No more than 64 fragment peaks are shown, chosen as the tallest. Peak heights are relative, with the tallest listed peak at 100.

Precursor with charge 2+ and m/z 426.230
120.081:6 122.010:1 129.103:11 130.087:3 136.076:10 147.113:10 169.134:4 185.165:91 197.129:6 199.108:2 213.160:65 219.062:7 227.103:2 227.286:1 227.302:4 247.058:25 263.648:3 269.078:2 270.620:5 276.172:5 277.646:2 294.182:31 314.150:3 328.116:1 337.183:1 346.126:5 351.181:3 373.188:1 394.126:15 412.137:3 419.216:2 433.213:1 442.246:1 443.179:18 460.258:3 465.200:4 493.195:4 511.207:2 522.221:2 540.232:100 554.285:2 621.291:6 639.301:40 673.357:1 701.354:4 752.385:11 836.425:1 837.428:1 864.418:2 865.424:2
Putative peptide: VLVPC[Methylthio]FK
Probability: 0.99
Modifications: methylthio (MMTS) blocking on C5; Calculated monoisotopic mass: 850.4445 Da; Matched intensity: 87%; Bond coverage: 6 of 6; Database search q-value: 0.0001; Neutral mass: 850.445 Da; Residues the ladder does not order: none
Labelled peaks:
m/z 540.23: y4
m/z 185.17: a2
m/z 213.16: b2
m/z 639.30: y5
m/z 294.18: y2
m/z 247.06: internal-PC[Methylthio]
m/z 443.18: y3
m/z 394.13: internal-PC[Methylthio]F
m/z 752.39: y6
m/z 129.10: y1-18
m/z 147.11: y1
m/z 219.06: internal-PC[Methylthio]-28
m/z 197.13: internal-VP
m/z 120.08: imm. F
m/z 346.13: internal-VPC[Methylthio]
m/z 270.62: y4^2
m/z 276.17: y2-18
m/z 169.13: internal-VP-28
m/z 493.20: internal-VPC[Methylthio]F
m/z 130.09: y1-17
m/z 522.22: y4-18

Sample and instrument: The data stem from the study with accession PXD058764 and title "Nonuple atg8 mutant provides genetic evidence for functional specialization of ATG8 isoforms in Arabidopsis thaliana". Origin (species): Arabidopsis thaliana. Sample details: strain: Col-0; material: seedlings, 7-day-old; extract: streptavidin pull-down of biotinylated proteins, on-bead trypsin digest. Proteolysis: trypsin. Fragmentation: HCD; instrument: Orbitrap Exploris 480.